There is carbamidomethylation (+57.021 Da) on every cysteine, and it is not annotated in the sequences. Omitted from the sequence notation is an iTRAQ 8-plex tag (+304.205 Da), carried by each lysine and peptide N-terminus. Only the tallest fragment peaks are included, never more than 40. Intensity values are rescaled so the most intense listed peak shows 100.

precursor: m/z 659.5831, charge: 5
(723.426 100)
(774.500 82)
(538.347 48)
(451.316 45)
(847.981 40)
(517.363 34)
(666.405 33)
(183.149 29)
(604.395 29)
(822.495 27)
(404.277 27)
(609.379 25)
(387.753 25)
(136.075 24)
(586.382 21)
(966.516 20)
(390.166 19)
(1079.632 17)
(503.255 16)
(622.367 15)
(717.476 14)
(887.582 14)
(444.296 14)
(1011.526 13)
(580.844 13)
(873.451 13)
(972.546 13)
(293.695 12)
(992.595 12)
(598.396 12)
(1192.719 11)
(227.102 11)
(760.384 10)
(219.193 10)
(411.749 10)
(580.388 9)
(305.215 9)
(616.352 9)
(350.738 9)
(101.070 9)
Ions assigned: 451.316 y1; 538.347 y2; 609.379 y3; 666.405 y4; 723.426 y5; 822.495 y6; 411.749 y6 2+; 992.595 y8; 1079.632 y9; 1192.719 y10; 847.981 y14 2+; 404.277 b1; 517.363 b2; 604.395 b3; 717.476 b4; 774.500 b5; 887.582 b6; 586.382 b3-H2O; 227.102 internal PE; 390.166 internal PEY; 101.070 Q immonium; 136.075 Y immonium
Candidate sequences:
* VISLGIGDTTQPIPEYILSGLVGGASK, secure
Modified residues: only the fixed ones
Elemental formula: C135[13C]14H249N35[15N]2O45
Mass error: +1.4 ppm
Explained intensity: 72%
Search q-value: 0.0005
From protein: LL-diaminopimelate aminotransferase (PTTT1_LOCUS19974, A0A8J9T4L1)
Species: Phaeodactylum tricornutum
Stretches of unproven order: G7-I13, P14-I17, G20-L21

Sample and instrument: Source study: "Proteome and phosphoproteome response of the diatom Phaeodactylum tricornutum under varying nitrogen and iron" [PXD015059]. Material from Phaeodactylum tricornutum was analysed. Conditions of this sample: material: cells. Proteins were digested with trypsin. Source instrument: LTQ Orbitrap Velos.